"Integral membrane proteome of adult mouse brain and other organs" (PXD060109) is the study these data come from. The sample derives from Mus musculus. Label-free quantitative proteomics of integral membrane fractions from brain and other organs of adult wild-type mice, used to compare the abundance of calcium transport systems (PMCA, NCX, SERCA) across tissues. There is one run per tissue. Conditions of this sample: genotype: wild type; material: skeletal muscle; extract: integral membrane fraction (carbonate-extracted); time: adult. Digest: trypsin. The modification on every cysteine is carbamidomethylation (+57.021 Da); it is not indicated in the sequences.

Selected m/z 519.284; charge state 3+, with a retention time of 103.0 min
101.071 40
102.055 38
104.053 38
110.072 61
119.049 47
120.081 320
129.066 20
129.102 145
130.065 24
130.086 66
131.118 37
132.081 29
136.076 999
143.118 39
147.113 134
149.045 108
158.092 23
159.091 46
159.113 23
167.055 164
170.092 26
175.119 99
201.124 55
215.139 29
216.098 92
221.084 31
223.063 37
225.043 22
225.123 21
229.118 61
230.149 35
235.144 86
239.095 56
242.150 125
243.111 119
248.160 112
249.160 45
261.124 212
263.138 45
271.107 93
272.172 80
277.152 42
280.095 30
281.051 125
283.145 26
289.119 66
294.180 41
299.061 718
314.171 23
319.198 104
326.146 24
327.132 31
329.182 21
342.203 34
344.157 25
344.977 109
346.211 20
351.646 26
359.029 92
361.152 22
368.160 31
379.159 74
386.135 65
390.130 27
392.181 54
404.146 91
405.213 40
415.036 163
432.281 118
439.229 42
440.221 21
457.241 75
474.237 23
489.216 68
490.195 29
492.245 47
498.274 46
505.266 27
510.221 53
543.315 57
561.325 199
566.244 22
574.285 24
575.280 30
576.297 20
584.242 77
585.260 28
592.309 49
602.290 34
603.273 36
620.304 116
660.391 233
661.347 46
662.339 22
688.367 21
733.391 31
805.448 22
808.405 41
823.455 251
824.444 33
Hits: {"LQSQYLYVELATK": "near certain"}
Monoisotopic mass: 1554.8294 Da; Explained intensity: 44%; Observed mass: 1554.830 Da; Residues whose order the peaks leave open: L1-Q2
Fragment matches: Imm-Q at 101.07 | Imm-E at 102.06 | y1-H2O at 129.10 | y1-NH3 at 130.09 | Imm-Y at 136.08 | y1 at 147.11 | b2-NH3 at 225.12 | y2-H2O at 230.15 | b2 at 242.15 | y2 at 248.16 | internal ELA at 314.17 | y3 at 319.20 | internal QSQ-H2O at 326.15 | b3 at 329.18 | internal VEL at 342.20 | internal QSQ at 344.16 | internal SQY-H2O at 361.15 | internal SQY at 379.16 | internal YVE at 392.18 | internal QYL at 405.21 | y4 at 432.28 | b4-H2O at 439.23 | internal YLY at 440.22 | b4 at 457.24 | internal SQYL at 492.25 | internal LYVE at 505.27 | y5-H2O at 543.32 | y5 at 561.33 | a5 at 592.31 | b5-H2O at 602.29 | b5-NH3 at 603.27 | b5 at 620.30 | y6 at 660.39 | b6 at 733.39 | y7-H2O at 805.45 | y7 at 823.46